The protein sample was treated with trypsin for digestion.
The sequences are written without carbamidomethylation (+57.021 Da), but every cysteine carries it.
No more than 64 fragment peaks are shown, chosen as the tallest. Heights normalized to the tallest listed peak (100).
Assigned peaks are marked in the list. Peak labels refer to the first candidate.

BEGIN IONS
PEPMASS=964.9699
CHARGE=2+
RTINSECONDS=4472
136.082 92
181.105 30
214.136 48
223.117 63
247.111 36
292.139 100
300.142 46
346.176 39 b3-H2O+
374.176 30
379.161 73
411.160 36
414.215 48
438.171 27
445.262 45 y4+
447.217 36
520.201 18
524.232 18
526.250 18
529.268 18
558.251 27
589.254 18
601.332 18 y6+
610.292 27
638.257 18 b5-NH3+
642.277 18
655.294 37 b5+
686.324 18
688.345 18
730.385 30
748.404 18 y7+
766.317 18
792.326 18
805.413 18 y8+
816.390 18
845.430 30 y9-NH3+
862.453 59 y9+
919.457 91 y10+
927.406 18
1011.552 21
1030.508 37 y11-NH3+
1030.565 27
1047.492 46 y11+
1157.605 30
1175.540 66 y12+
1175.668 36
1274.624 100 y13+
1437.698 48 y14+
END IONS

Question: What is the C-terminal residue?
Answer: Arginine [R].

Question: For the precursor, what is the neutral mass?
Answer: 1927.925 Da, calculated as (m/z − 1.00728) × 2.

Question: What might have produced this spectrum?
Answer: ISYQYVQQGGGFGVNVGR
Conf.: 0.99

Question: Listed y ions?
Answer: y4, y6, y7, y8, y9, y10, y11, y12, y13 and y14.